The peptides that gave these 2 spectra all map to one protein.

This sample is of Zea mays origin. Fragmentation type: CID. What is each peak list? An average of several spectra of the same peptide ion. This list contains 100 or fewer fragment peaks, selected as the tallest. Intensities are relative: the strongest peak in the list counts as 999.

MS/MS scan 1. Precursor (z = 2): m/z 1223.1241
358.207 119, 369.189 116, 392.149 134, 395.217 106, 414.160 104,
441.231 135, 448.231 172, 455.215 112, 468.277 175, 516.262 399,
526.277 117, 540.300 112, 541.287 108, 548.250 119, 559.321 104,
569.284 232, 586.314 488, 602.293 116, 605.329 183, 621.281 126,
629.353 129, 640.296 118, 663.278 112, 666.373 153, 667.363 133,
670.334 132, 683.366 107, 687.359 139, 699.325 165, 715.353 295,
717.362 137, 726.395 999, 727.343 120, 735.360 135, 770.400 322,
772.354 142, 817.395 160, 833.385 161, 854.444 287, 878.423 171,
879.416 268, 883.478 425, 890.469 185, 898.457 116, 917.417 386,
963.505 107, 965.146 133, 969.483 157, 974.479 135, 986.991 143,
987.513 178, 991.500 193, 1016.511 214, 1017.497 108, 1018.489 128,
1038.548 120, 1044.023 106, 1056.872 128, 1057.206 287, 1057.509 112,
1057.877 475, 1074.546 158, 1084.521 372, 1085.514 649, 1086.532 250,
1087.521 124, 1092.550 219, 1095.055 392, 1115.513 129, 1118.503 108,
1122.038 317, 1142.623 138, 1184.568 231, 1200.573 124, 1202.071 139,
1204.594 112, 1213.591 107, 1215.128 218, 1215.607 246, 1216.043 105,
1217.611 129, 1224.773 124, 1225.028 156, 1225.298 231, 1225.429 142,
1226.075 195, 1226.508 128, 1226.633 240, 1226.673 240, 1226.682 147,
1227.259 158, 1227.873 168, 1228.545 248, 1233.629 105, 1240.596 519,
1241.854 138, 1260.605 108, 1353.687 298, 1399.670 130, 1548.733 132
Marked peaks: 358.207 is internal PLF, 369.189 is y3, 455.215 is b5-H2O, 516.262 is y4, 569.284 is b6-NH3, 586.314 is b6, 629.353 is y5, 687.359 is a7, 715.353 is b7, 726.395 is y6, 854.444 is y7, 878.423 is b8, 963.505 is a9, 969.483 is y8, 974.479 is b9-NH3, 986.991 is y17^2, 991.500 is b9, 1044.023 is y18^2, 1074.546 is b10-H2O, 1084.521 is y9, 1085.514 is y19-H2O^2, 1092.550 is b10, 1240.596 is y11, 1353.687 is y12
Candidate sequences:
1) SGLTNIEYLTLGVDDQPLFHGR [firm]

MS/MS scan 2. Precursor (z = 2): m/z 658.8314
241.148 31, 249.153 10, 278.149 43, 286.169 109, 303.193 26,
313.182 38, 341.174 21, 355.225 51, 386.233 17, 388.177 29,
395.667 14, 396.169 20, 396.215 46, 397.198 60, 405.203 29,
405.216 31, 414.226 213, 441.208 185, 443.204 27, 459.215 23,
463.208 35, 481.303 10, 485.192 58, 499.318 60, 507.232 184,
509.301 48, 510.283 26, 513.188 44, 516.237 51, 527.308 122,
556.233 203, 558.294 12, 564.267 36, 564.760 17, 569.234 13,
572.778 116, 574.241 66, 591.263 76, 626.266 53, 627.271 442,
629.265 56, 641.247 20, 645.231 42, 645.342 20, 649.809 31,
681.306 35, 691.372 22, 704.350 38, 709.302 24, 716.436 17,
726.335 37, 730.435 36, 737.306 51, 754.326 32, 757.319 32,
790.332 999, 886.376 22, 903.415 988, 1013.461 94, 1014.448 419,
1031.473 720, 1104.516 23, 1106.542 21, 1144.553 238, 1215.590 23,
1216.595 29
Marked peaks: 278.149 is y2, 286.169 is b3, 313.182 is internal AIQ, 355.225 is internal IQL, 386.233 is a4, 395.667 is y6^2, 396.215 is b4-H2O, 397.198 is b4-NH3, 405.203 is internal QLY, 414.226 is b4, 441.208 is y3, 443.204 is y7-H2O^2, 463.208 is internal LYAD, 499.318 is a5, 507.232 is y8-H2O^2, 509.301 is b5-H2O, 510.283 is b5-NH3, 513.188 is internal YADY, 516.237 is y8^2, 527.308 is b5, 556.233 is y4, 564.267 is y9-NH3^2, 564.760 is y9-NH3^2+i, 572.778 is y9^2, 627.271 is y5, 649.809 is parent-H2O^2, 790.332 is y6, 886.376 is y7-NH3, 903.415 is y7, 1013.461 is y8-H2O, 1014.448 is y8-NH3, 1031.473 is y8, 1144.553 is y9, 1215.590 is y10, 1216.595 is y10+i
Candidate sequences:
1) TAIQLYADYMK [firm]

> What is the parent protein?
Beta-amylase (BMY1, P55005).

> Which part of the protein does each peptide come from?
SGLTNIEYLTLGVDDQPLFHGR (125-146), TAIQLYADYMK (147-157).

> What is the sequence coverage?
33 of its 488 residues (7%).